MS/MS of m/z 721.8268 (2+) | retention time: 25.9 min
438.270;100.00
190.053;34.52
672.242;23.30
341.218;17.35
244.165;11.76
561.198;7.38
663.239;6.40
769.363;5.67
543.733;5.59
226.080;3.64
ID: [Acetyl]-M[Oxidation]ENQISEDPPPK, 99%
Calculated mass: 1441.6395 Da
Matched intensity: 79%
Bond coverage: 5 of 11
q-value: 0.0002
Source protein: ADP-sugar pyrophosphatase (nudt5.L, Q6IND3)
Residues: 1-12
Observed mass: 1441.639 Da
Residues whose order the peaks leave open: E2-Q4, I5-D8, P11-K12
Explained peaks:
ion	m/z
b(1)	190.053
y(2)	244.165
y(3)	341.218
y(4)	438.270
b(4)	561.198

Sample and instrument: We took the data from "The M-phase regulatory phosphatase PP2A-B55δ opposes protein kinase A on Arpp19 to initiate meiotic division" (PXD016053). The sample derives from Xenopus laevis. Protein digestion was performed with trypsin. Source instrument: Q Exactive Plus.